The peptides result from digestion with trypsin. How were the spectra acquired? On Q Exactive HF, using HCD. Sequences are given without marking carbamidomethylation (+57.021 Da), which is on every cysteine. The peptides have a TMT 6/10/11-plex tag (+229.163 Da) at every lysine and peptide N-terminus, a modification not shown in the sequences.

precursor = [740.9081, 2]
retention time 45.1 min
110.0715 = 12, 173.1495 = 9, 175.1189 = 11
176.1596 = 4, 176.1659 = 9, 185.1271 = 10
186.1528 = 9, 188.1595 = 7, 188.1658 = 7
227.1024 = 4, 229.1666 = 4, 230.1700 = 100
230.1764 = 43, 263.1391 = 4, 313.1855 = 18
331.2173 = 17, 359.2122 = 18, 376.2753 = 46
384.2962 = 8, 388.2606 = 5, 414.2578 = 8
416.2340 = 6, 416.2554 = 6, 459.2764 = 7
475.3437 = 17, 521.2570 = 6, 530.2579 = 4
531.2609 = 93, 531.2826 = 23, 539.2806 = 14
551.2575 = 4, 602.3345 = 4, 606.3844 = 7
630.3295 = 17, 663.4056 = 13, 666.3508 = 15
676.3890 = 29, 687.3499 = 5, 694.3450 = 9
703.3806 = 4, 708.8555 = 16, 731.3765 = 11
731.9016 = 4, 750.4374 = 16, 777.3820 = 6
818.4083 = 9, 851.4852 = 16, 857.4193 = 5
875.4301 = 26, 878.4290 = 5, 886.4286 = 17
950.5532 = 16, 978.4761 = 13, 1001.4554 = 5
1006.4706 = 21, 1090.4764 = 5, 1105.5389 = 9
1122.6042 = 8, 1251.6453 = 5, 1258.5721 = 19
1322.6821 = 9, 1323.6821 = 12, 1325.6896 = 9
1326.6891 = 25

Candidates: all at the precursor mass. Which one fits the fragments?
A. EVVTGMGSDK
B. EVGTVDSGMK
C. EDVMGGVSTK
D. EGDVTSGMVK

D

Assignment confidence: 0.99
Marked peaks: 230.1700 is cleaved tag; 331.2173 is a1; 359.2122 is b1; 376.2753 is y1; 416.2340 is b2; 475.3437 is y2; 531.2609 is b3; 602.3345 is a4; 606.3844 is y3; 630.3295 is b4; 663.4056 is y4; 703.3806 is a5; 731.3765 is b5; 731.9016 is parent-H2O++; 750.4374 is y5; 818.4083 is b6; 851.4852 is y6; 857.4193 is b7-H2O; 875.4301 is b7; 950.5532 is y7; 978.4761 is a8; 1006.4706 is b8; 1105.5389 is b9; 1122.6042 is y9